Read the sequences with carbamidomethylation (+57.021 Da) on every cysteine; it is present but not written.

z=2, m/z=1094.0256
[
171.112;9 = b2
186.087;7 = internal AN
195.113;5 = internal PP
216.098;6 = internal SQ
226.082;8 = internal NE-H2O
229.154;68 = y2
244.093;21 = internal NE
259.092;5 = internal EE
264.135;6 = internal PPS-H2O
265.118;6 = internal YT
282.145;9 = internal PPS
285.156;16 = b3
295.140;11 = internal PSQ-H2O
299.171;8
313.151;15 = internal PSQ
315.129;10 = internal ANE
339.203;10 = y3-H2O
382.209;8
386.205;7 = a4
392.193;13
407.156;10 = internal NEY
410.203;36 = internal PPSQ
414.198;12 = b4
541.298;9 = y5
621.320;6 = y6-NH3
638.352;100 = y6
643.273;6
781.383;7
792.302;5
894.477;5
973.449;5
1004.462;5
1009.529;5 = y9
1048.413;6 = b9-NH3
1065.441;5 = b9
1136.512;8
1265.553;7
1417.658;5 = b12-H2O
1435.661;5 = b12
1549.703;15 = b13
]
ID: VANEYTEEELKENPPSQPL (very high, 99%)
Modified residues: none; Formula: C95H147N23O36; Monoisotopic mass: 2186.0379 Da; Precursor error: -0.6 ppm; Protein match: Probable histone chaperone asf-1 (unc-85, Q19326); Location: 114-132; Species: Caenorhabditis elegans

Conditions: The sample was obtained from Caenorhabditis elegans. Recorded for this sample: strain: syp-4::ha(ie29); gfp::cosa-1(meIs8); genotype: HA-tagged SYP-4, GFP-tagged COSA-1; material: meiotic nuclei from germline; time: young adult (48 hours after L1); medium: peptone-enriched nematode growth medium with E. coli OP50; treatment: bait: anti-HA antibody (SYP-4::HA); extract: anti-HA immunoprecipitation, in-gel digestion. Proteins were subjected to digestion with chymotrypsin.